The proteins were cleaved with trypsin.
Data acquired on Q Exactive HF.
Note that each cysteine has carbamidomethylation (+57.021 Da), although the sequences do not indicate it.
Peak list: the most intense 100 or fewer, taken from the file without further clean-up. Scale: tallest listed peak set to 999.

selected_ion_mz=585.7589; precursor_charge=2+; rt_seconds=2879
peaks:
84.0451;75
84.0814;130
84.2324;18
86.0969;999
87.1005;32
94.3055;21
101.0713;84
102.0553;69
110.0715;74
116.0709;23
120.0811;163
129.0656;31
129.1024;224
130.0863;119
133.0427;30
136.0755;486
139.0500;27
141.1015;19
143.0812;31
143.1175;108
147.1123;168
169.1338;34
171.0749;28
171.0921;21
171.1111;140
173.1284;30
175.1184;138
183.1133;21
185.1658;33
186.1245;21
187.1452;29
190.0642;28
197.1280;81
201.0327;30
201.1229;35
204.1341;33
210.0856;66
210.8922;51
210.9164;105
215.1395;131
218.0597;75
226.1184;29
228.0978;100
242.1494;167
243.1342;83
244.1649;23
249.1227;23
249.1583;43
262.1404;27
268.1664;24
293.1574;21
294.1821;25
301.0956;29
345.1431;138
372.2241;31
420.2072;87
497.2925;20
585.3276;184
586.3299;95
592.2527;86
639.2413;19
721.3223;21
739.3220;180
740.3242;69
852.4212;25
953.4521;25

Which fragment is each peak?
y1 +K = 147.11, y2 +D = 262.14, y4 +GT = 420.21, y6 +GD = 592.25, y7 +F = 739.32, y8 +I = 852.42, y9 +T = 953.45, b2 +GC = 218.06, y1-H2O = 129.10, y1-NH3 = 130.09, y7-H2O = 721.32, b3-H2O = 301.10, a2 = 190.06, immonium K-NH3 = 84.08, immonium L/I = 86.10, immonium F = 120.08, immonium C(cam) = 133.04, immonium L/I M+1 = 87.10, y7 M+1 = 740.32

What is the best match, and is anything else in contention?
* GCTIFGDGTDK (confident)

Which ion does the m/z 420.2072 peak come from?
m/z: 420.2072 | Ion: y4 | Description: the last 4 residues (GTDK), charge 1+